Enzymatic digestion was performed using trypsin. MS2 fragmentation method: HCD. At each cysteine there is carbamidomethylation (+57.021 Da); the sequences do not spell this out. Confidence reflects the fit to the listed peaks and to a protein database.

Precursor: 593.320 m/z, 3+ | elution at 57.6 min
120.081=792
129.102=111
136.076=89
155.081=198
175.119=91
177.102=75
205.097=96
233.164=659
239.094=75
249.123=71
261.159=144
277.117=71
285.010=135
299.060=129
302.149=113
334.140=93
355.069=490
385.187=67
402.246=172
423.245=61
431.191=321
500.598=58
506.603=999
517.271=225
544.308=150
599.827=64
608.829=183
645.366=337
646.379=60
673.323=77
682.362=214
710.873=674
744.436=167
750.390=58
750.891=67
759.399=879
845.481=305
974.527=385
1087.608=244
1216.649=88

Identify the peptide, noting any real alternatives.
1) LFPGFEIETVKN[Deamidated]NLR (0.98)

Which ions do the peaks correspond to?
- y1 +R, 175.119
- y3 +NL, 402.246
- y4 +N[Deamidated], 517.271
- y5 +K, 645.366
- y6 +V, 744.436
- y7 +T, 845.481
- y7++, 423.245
- y8 +E, 974.527
- y9 +I, 1087.608
- y9++, 544.308
- y10 +E, 1216.649
- y10++, 608.829
- y11++ +F, 682.362
- y12++ +G, 710.873
- y13++ +P, 759.399
- y13+++, 506.603
- b2 +LF, 261.159
- y10-H2O++, 599.827
- y13-H2O++, 750.390
- y13-NH3++, 750.891
- a2, 233.164
- internal PG, 155.081
- internal GF-CO, 177.102
- internal GF, 205.097
- internal FE-CO, 249.123
- internal FE, 277.117
- internal FPG, 302.149
- internal GFE, 334.140
- internal PGFE, 431.191
- imm. F, 120.081